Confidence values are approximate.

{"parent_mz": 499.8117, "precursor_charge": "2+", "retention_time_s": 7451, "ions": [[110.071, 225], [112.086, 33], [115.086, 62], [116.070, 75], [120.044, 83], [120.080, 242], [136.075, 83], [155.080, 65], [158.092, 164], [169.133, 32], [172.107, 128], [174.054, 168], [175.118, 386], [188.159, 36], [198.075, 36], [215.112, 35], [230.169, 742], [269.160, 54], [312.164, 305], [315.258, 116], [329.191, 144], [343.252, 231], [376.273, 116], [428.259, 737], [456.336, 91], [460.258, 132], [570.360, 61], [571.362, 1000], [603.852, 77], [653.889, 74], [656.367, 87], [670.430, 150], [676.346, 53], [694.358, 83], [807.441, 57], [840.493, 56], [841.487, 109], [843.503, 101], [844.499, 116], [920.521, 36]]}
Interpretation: (tmt)-LLDVPGR (prob. 90%)
Monoisotopic mass: 997.6123 Da
Precursor error: -3.5 ppm
Intensity explained: 65%
Bonds covered: 5 of 6
Precursor neutral mass: 997.609 Da
Residues the ladder does not order: P5-G6
Assignments: [(112.09, "immonium R-NH3"), (155.08, "int PG"), (158.09, "y1-NH3"), (175.12, "y1"), (215.11, "y2-NH3"), (230.17, "whole tag"), (312.16, "y3-NH3"), (315.26, "a1"), (329.19, "y3"), (343.25, "b1"), (428.26, "y4"), (456.34, "b2"), (571.36, "b3"), (656.37, "y6"), (670.43, "b4")]

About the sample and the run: The study covers Mus musculus and Rattus norvegicus. The peptides result from digestion with trypsin. Instrument: Q Exactive HF.